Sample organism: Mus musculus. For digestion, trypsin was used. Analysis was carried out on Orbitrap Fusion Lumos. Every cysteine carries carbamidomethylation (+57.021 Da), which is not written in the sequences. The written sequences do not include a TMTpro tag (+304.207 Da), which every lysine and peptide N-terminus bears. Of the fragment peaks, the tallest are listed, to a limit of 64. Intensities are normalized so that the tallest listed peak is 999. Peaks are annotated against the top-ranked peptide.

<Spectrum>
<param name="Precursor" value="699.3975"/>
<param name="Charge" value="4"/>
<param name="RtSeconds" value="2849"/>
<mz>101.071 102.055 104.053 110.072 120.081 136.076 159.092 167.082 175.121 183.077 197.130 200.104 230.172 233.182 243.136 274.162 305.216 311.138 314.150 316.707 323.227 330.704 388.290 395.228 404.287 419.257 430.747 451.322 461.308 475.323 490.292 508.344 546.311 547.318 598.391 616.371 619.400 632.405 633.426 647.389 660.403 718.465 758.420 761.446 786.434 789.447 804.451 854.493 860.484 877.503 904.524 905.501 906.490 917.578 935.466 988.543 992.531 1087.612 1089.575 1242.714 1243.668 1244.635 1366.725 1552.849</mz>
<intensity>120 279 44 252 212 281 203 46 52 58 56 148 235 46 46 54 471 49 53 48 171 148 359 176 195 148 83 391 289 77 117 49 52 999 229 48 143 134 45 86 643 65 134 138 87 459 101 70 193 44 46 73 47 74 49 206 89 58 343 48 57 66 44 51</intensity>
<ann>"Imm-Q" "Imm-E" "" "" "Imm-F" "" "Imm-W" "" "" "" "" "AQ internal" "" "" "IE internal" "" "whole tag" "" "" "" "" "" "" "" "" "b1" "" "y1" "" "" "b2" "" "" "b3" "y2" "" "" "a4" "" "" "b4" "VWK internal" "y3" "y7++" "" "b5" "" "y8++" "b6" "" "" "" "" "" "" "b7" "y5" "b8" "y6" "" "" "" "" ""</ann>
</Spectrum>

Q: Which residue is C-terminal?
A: K, that is, lysine.

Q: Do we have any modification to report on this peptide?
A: The answer is no.

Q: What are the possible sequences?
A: {"NAGIEAQVWKPSFCFK": 0.99}

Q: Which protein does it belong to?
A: Synaptopodin (Synpo, Q8CC35), residues 914 to 929.